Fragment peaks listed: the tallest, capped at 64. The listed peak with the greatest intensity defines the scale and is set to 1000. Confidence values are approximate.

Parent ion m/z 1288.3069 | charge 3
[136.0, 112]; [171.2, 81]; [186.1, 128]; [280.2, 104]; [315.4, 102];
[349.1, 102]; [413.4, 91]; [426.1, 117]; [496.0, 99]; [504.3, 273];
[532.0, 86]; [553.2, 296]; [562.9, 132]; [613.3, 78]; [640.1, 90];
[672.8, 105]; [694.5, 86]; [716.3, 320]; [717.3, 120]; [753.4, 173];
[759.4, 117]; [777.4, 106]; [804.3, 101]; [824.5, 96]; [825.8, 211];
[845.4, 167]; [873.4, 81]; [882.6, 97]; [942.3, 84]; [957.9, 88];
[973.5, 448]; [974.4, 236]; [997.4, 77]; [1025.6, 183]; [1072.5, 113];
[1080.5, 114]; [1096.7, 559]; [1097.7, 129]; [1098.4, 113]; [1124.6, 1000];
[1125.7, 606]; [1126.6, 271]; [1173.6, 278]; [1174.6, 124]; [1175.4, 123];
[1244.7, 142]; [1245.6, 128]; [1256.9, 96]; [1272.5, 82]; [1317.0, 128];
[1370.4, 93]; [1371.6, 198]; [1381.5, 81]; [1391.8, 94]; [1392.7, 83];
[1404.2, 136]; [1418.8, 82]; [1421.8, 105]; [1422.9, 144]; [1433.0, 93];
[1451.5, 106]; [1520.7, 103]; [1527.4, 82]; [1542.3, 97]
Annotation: {"immonium Y": 136.0, "y3": 349.1, "y4": 496.0, "y5": 553.2, "b10++": 562.9, "y6": 716.3, "y6 isotope": 717.3, "b6": 753.4, "b7": 824.5, "y8": 973.5, "y8 isotope": 974.4, "a9": 997.4, "b9": 1025.6, "y9": 1072.5, "a10": 1096.7, "b10": 1124.6, "b10 isotope": 1125.7, "y10": 1173.6, "y10 isotope": 1174.6, "y11": 1244.7, "y11 isotope": 1245.6, "y24++": 1370.4, "y12": 1391.8, "y12 isotope": 1392.7, "b13": 1421.8}
Plausible peptides: {"RQLIELANSVPSLQTSYINTDQFATVEQYGFSDK": "90%"}
Modified residues: none
Elemental formula: C171H264N44O58
Bond coverage: 14 of 33
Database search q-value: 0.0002
Measured neutral mass: 3861.899 Da

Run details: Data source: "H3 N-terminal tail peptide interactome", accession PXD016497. The biological source of the sample is Xenopus laevis. Sample conditions: material: egg extract; extract: biotinylated H3.3 N-terminal tail peptide pull-down, streptavidin beads. Protein digestion was performed with trypsin. The instrument was Orbitrap Fusion, and the fragmentation method was HCD. Fragment m/z values are accurate only to about 0.5.